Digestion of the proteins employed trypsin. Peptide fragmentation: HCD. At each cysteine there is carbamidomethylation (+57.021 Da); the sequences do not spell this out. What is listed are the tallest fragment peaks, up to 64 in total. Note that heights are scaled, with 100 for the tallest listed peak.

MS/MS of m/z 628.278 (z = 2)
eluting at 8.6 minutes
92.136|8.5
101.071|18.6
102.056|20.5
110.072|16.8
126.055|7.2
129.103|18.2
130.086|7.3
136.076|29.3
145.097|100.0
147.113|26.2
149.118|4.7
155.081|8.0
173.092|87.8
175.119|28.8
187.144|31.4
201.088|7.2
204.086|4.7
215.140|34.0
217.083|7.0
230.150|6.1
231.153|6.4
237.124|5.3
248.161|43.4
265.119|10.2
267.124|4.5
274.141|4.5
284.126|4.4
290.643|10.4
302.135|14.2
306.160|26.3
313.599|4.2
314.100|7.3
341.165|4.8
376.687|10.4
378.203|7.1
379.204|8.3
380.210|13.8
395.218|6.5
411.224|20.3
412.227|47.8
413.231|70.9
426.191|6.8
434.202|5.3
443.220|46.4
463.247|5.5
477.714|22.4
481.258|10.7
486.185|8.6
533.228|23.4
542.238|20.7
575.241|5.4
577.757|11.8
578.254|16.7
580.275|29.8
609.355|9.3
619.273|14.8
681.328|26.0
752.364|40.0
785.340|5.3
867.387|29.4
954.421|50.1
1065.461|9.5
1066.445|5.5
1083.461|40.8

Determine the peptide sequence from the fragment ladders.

The precursor's neutral mass is 1254.541 Da, given m/z 628.278 and charge 2+.

y ions read from the C-terminal end; the starting point is water plus a proton (19.018):
y1 175.119: +156.101 = R
y2 306.160: +131.041 = M
y3 443.220: +137.060 = H
y4 580.275: +137.055 = H
y5 681.328: +101.053 = T
y6 752.364: +71.036 = A
y7 867.387: +115.023 = D
y8 954.421: +87.034 = S
y9 1083.461: +129.040 = E
Last y ion to MH+: 172.09 = a gap that may be A + T (this step gives no order)

In the b series, reading runs from the N-terminus and begins at a proton (1.007):
b2 173.092: +172.085 = a gap that may be A + T (this step gives no order)
b3 302.135: +129.043 = E
b? 575.241: +273.106 = a gap that may be C(+57.02) + L/I, or S + W (this step gives no order)

These steps get as far as [172.085 Da]ESDATHHMR, leaving the gaps open.

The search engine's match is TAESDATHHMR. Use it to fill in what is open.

- TA: calculated 172.085, observed 172.085
Whole peptide: calculated 1254.541 Da, measured 1254.541.

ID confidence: very strong, 99%
What each peak is:
| m/z | ion |
|---|---|
| 145.097 | a2 |
| 173.092 | b2 |
| 954.421 | y8 |
| 443.220 | y3 |
| 1083.461 | y9 |
| 752.364 | y6 |
| 580.275 | y4 |
| 867.387 | y7 |
| 175.119 | y1 |
| 306.160 | y2 |
| 681.328 | y5 |
| 533.228 | y9-H2O++ |
| 477.714 | y8++ |
| 542.238 | y9++ |
| 102.056 | imm. E |
| 110.072 | imm. H |
| 578.254 | y10++ iso1 |
| 619.273 | precursor-H2O++ |
| 302.135 | b3 |
| 577.757 | y10++ |
| 376.687 | y6++ |
| 1065.461 | y9-H2O |
| 486.185 | b5-H2O |
| 155.081 | b2-H2O |
| 201.088 | int. AE |
| 217.083 | int. ES |
| 426.191 | y3-NH3 |
| 1066.445 | y9-NH3 |
| 575.241 | b6 |
| 434.202 | y7++ |
| 341.165 | y5++ |
| 274.141 | a3 |
| 284.126 | b3-H2O |